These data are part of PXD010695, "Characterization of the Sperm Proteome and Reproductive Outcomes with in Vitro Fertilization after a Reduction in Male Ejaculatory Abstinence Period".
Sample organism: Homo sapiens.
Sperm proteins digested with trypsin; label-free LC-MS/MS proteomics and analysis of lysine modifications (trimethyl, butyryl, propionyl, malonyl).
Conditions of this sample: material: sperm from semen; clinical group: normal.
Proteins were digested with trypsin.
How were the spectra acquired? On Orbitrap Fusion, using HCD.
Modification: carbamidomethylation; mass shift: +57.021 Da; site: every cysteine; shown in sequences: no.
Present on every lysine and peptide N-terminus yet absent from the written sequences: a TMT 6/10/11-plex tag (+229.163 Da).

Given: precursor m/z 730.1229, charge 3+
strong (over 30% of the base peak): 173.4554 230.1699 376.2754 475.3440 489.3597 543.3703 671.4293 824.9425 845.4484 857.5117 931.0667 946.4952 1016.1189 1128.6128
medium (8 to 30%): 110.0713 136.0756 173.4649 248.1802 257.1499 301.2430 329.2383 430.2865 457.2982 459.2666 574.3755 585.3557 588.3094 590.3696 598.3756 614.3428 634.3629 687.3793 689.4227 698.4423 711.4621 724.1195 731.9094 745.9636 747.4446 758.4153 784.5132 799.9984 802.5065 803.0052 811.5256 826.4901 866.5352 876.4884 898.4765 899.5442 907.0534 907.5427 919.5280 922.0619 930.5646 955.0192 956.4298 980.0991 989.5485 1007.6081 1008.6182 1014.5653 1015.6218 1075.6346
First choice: VQQILTESLKDVK
Est. probability: 99%
Modified residues: only the fixed ones; Formula: C90[13C]12H177N20[15N]3O28; Calculated mass: 2187.3447 Da; Intensity explained: 31%; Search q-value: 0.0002; Neutral mass: 2187.347 Da
Labelled peaks: [(230.1699, "whole tag"), (301.2430, "a1+"), (329.2383, "b1+"), (376.2754, "y1+"), (457.2982, "b2+"), (475.3440, "y2+"), (574.3755, "y6++"), (585.3557, "b3+"), (590.3696, "y3+"), (689.4227, "y8++"), (698.4423, "b4+"), (724.1195, "prec-H2O+++"), (745.9636, "y9++"), (799.9984, "b10++"), (802.5065, "y10++"), (803.0052, "y10++ isotope"), (811.5256, "b5+"), (857.5117, "b11++"), (866.5352, "y11++"), (907.0534, "b12++"), (930.5646, "y12++"), (931.0667, "y12++ isotope")]